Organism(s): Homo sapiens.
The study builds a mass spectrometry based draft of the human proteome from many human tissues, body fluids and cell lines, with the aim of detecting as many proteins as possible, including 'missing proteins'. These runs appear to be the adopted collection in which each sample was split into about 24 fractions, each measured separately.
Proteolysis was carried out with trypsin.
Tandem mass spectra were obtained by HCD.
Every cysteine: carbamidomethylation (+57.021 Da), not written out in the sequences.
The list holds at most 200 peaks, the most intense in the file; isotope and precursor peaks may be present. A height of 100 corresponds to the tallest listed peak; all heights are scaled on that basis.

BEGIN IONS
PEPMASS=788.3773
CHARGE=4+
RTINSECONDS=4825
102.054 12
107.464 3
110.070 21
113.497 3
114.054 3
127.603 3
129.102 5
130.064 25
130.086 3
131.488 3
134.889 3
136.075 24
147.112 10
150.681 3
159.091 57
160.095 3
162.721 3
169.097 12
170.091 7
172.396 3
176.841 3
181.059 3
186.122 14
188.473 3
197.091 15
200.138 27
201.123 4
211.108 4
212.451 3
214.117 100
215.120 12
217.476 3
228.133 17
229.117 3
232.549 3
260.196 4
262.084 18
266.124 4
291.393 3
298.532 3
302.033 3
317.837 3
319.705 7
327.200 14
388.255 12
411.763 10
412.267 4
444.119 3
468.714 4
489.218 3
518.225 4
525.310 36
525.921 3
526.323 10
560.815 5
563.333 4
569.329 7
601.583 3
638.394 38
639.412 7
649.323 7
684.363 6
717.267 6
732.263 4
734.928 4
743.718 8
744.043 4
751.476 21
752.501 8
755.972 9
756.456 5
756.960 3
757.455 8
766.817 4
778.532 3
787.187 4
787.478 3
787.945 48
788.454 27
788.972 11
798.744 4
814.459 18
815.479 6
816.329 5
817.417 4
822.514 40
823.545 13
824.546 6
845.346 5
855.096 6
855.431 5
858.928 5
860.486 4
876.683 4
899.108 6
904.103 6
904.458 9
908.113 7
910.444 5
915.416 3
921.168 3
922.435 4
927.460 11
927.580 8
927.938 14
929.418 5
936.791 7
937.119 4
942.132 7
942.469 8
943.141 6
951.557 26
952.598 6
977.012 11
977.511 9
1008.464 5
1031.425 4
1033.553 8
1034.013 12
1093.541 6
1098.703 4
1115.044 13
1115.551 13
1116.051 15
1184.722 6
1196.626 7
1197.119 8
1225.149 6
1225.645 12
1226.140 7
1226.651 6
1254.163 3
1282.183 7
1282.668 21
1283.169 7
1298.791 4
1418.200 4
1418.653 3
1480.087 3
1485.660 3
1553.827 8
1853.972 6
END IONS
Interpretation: VNINM(+15.99)NGYYIVHYADDDWEALIHQLK - almost certain
PTMs: oxidation on M5; Chemical formula: C143H208N36O43S; Error: -3.7 ppm; Intensity explained: 50%; Protein: Leucyl-cystinyl aminopeptidase (LNPEP, Q9UIQ6); Position in protein: 692-717; Organism: Homo sapiens; Stretches of unproven order: V1-N2, N6-Y8, Y9-V11, Y13-D15
Identified fragments:
m/z 147.112: y1
m/z 260.196: y2
m/z 388.255: y3
m/z 525.310: y4
m/z 638.394: y5
m/z 319.705: y5^2
m/z 751.476: y6
m/z 822.514: y7
m/z 411.763: y7^2
m/z 951.557: y8
m/z 569.329: y9^2
m/z 684.363: y11^2
m/z 858.928: y14^2
m/z 927.460: y15^2
m/z 1115.044: y18^2
m/z 743.718: y18^3
m/z 855.096: y21^3
m/z 904.103: y22^3
m/z 214.117: b2
m/z 327.200: b3
m/z 129.102: y1-H2O
m/z 130.086: y1-NH3
m/z 560.815: y9-NH3^2
m/z 197.091: b2-NH3
m/z 186.122: a2
m/z 200.138: internal-NI-CO
m/z 228.133: internal-NI
m/z 262.084: internal-NM(+15.99)
m/z 266.124: internal-HQ
m/z 102.054: imm E
m/z 110.070: imm H
m/z 136.075: imm Y
m/z 159.091: imm W
m/z 160.095: imm W+i
m/z 215.120: b2+i
m/z 412.267: y7^2+i
m/z 855.431: y21^3+i
m/z 1115.551: y18^2+i
m/z 1116.051: y18^2+2i